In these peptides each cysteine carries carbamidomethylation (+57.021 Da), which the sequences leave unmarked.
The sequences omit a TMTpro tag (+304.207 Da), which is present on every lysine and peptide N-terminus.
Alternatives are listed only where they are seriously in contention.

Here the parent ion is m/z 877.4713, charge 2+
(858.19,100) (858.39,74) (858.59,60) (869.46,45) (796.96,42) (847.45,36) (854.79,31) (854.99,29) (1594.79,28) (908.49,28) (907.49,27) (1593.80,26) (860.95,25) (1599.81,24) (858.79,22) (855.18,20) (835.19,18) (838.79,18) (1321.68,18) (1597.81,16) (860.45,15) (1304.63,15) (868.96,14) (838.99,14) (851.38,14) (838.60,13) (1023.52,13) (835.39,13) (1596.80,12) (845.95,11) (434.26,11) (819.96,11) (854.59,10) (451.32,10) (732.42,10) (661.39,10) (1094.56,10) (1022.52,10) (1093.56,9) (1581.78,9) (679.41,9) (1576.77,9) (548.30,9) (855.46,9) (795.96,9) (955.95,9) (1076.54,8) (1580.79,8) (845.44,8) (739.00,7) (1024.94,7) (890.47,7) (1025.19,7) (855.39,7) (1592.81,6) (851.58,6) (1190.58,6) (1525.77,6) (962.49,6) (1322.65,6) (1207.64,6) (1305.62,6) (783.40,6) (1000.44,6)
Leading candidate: ENLADNNNNK (99%)
Modified residues: only the fixed ones
Chemical formula: C60[13C]14H122N18[15N]4O26
Monoisotopic mass: 1752.9252 Da
Matched intensity: 19%
From protein: Chromodomain-helicase-DNA-binding protein 1 homolog, putative (PF3D7_1023900, Q8IJG6)
Organism: Plasmodium falciparum
Neutral mass: 1752.928 Da
Marked peaks: 847.45 is b5; 908.49 is y5 13C; 907.49 is y5; 868.96 is precursor-NH3++; 434.26 is b1; 451.32 is y1; 732.42 is b4; 661.39 is b3; 1094.56 is y7 13C; 1022.52 is y6; 1093.56 is y7; 679.41 is y3; 548.30 is b2; 1076.54 is y7-NH3; 890.47 is y5-NH3

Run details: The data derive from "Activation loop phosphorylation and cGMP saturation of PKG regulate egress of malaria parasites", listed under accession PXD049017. This one is from Plasmodium falciparum 3D7. Experimental condition: strain: 3D7; material: schizonts; treatment: compound 2 for 2 h then washout for 15 min; extract: phosphopeptides (SMOAC TiO2 and Fe-NTA), high pH reversed-phase fraction; tmt mix: PKG-GFP control, pkg T695A and pkg T695E lines (rapamycin treated), 3 biological x 2 technical replicates; fraction: 4. Peptides were generated by digestion with trypsin. Peptides were fragmented with CID and the spectra were recorded on Orbitrap Eclipse.